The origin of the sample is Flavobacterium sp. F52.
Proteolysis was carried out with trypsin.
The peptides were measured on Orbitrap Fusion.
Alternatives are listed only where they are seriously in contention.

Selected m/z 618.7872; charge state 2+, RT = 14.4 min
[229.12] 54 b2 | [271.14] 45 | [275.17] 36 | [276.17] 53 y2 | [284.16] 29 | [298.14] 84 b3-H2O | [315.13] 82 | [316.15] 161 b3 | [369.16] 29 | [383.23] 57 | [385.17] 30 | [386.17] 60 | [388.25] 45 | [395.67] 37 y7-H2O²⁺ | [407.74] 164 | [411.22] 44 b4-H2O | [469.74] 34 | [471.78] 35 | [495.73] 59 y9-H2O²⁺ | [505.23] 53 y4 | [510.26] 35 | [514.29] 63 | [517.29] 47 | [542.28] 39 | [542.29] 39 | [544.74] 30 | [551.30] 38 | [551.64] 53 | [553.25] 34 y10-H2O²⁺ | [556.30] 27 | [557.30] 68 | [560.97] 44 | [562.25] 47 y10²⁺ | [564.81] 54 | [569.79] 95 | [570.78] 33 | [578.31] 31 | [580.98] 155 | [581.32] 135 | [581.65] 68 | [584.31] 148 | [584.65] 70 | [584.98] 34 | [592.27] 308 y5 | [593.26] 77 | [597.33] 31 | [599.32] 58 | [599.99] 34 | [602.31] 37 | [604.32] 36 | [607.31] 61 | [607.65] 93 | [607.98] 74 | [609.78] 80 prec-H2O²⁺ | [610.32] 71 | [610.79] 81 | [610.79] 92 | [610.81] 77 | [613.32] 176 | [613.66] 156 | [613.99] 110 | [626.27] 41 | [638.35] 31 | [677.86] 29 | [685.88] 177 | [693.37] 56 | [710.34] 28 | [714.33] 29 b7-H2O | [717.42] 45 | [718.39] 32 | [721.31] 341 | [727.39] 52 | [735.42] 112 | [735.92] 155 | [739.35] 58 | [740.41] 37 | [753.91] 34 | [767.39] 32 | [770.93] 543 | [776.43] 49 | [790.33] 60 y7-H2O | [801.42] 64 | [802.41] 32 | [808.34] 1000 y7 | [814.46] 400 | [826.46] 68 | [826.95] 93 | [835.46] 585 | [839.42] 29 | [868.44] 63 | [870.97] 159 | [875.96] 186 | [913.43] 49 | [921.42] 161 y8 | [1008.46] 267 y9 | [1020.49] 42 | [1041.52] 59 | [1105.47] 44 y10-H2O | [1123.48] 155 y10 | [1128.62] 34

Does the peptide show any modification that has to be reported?
Modifications to report: none.

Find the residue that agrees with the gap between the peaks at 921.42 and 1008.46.
The two peaks differ by 87.04; this matches serine (S), residue mass 87.03.

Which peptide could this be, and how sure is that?
LDSLTDSNDTR
Est. probability: 99%

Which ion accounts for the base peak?
The peak at m/z 808.34 is the ion y7, which here means the last 7 residues (TDSNDTR), charge 1+.